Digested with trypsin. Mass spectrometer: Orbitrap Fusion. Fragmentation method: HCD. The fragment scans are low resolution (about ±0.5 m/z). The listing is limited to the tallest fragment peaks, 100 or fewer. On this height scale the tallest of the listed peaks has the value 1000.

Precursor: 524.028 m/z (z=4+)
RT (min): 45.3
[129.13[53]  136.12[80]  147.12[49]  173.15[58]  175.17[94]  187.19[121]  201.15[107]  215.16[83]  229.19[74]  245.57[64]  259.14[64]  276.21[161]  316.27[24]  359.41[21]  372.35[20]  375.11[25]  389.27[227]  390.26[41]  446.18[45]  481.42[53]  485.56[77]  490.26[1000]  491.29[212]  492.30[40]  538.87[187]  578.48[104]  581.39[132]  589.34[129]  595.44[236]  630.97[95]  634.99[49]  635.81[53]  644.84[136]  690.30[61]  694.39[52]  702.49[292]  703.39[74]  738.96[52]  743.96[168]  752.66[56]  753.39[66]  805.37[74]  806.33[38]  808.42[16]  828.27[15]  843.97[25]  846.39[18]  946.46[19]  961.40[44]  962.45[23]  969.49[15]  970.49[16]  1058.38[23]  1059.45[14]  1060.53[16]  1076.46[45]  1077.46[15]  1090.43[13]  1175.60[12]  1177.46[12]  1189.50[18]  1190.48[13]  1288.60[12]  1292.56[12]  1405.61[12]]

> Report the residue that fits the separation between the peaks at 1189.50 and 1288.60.
The gap amounts to 99.10; the matching residue is valine (V) at residue mass 99.07.

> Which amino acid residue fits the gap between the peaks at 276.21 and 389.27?
Between the peaks lies a gap of 113.06, matching leucine or isoleucine (L/I), for which the residue mass is 113.08.

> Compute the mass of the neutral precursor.
2092.083 Da, calculated as (m/z − 1.00728) × 4.

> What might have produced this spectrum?
VEERFKGDDIVDTVTLTR - 99%

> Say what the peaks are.
175.17 [y1] | 276.21 [y2] | 389.27 [y3] | 490.26 [y4] | 245.57 [y4(2+)] | 589.34 [y5] | 690.30 [y6] | 805.37 [y7] | 229.19 [b2] | 961.40 [b8] | 481.42 [b8(2+)] | 1076.46 [b9] | 538.87 [b9(2+)] | 1189.50 [b10] | 595.44 [b10(2+)] | 1288.60 [b11] | 644.84 [b11(2+)] | 702.49 [b12(2+)] | 259.14 [y2-NH3] | 635.81 [b11-H2O(2+)] | 743.96 [b13-H2O(2+)] | 843.97 [b15-H2O(2+)] | 201.15 [a2] | 390.26 [y3 13C] | 491.29 [y4 13C] | 806.33 [y7 13C] | 962.45 [b8 13C] | 1077.46 [b9 13C] | 1190.48 [b10 13C]

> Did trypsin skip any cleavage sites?
It contains 2, located after R4 and K6.

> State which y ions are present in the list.
y1, y2, y3, y4, y5, y6 and y7.

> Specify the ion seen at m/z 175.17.
The peak at m/z 175.17 is assigned to y1, which represents the last residue (R), charge 1+.